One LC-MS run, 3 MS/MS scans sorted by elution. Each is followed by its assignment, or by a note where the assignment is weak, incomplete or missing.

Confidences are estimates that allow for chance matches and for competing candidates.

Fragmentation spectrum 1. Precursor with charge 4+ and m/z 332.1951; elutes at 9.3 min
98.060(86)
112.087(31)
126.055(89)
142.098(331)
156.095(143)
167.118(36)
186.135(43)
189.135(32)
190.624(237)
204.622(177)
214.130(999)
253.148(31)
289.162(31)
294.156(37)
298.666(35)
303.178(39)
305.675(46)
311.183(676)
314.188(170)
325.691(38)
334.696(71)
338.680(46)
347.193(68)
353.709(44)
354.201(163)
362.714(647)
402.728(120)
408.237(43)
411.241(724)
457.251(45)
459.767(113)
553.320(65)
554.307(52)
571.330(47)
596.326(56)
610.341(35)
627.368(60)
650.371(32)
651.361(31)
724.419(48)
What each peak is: y3 +GGR at 289.162 | y6 +PGR[Dimethyl] at 627.368 | y6^2 at 314.188 | y7 +P at 724.419 | y7^2 at 362.714 | y8^2 +P at 411.241 | y9^2 +P at 459.767 | b2 +RG at 214.130 | b3 +P at 311.183 | b3^2 at 156.095 | b4 +P at 408.237 | b4^2 at 204.622 | b5^2 +P at 253.148 | y6-NH3 at 610.341 | y6-NH3^2 at 305.675 | y7-NH3^2 at 354.201 | y8-NH3^2 at 402.728 | b3-NH3 at 294.156 | a2 at 186.135 | imm. R-NH3 at 112.087
Interpretation: RGPPPPPPGR[Dimethyl]GGR - 0.85
Formula: C58H96N22O14 | Theoretical neutral mass: 1324.7476 Da | From protein: Heterogeneous nuclear ribonucleoprotein K (HNRNPK, P61978)

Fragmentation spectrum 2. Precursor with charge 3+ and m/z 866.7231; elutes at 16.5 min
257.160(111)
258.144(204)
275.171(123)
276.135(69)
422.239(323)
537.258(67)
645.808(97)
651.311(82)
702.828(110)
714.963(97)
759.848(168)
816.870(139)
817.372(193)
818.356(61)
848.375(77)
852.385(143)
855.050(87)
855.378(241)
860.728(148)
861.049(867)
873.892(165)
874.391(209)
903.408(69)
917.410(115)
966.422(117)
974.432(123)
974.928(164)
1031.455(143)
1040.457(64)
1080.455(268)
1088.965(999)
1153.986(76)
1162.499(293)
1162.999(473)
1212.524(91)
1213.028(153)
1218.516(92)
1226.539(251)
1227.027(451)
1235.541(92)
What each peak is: y2 +QK at 275.171 | y3 +F at 422.239 | y5 +ND at 651.311 | y7 +SN at 852.385 | y8 +N at 966.422 | b12^2 at 645.808 | b13^2 +N at 702.828 | b14^2 +N at 759.848 | b15^2 +N at 816.870 | b16^2 +N at 873.892 | b17^2 +S at 917.410 | b18^2 +N at 974.432 | b19^2 +N at 1031.455 | b20^2 +D at 1088.965 | b21^2 +F at 1162.499 | b22^2 +Q at 1226.539 | y2-H2O at 257.160 | y2-NH3 at 258.144 | b21-NH3^2 at 1153.986 | p-H2O^3 at 860.728 | p-NH3^3 at 861.049 | int. FQ at 276.135 | b15^2+i at 817.372 | b16^2+i at 874.391 | b18^2+i at 974.928 | b21^2+i at 1162.999
Interpretation: GR[Methyl]GWGR[Methyl]GNYSGNNNNNSNNDFQK - 0.75

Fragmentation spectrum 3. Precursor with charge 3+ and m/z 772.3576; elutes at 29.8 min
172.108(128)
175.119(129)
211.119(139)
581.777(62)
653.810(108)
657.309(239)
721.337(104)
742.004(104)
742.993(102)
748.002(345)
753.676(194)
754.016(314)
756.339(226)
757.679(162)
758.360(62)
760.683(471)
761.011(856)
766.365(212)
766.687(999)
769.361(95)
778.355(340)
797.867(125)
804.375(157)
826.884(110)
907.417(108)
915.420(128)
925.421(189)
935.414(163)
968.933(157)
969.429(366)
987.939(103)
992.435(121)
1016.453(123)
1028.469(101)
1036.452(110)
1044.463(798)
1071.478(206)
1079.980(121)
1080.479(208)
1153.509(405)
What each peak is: y1 +R at 175.119 | y8 at 721.337 | y9 +G at 778.355 | y10 +F at 925.421 | y13 +GGN at 1153.509 | y16^2 +MGR[Methyl] at 756.339 | y19^2 +GNF at 915.420 | y23^2 at 1044.463 | b8 at 657.309 | b9 +F at 804.375 | b10 +M at 935.414 | b11 +G at 992.435 | b12^2 +R[Methyl] at 581.777 | b16^2 at 769.361 | b17^2 +G at 797.867 | b22^2 at 968.933 | y14-NH3^2 at 653.810 | b2-NH3 at 211.119 | a10 at 907.417 | p-H2O^3 at 766.365 | p-NH3^3 at 766.687
Interpretation: GR[Methyl]GGGSGNFMGR[Methyl]GGNFGGGGGNFGR - 0.90
Formula: C95H143N37O30S | Theoretical neutral mass: 2314.0522 Da | From protein: Heterogeneous nuclear ribonucleoprotein A3 (HNRNPA3, P51991)

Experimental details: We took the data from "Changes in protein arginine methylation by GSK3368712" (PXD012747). The origin of the sample is Homo sapiens. The study asks how inhibiting Type I protein arginine methyltransferases with GSK3368712 changes arginine methylation in cancer cell lines. Cells were treated with DMSO, GSK3368712, the PRMT5 inhibitor GSK3203591 or both for 4 days. Methylated peptides were enriched with antibodies against monomethyl, asymmetric dimethyl and symmetric dimethyl arginine. Protease used: trypsin. Fragmentation was done with HCD.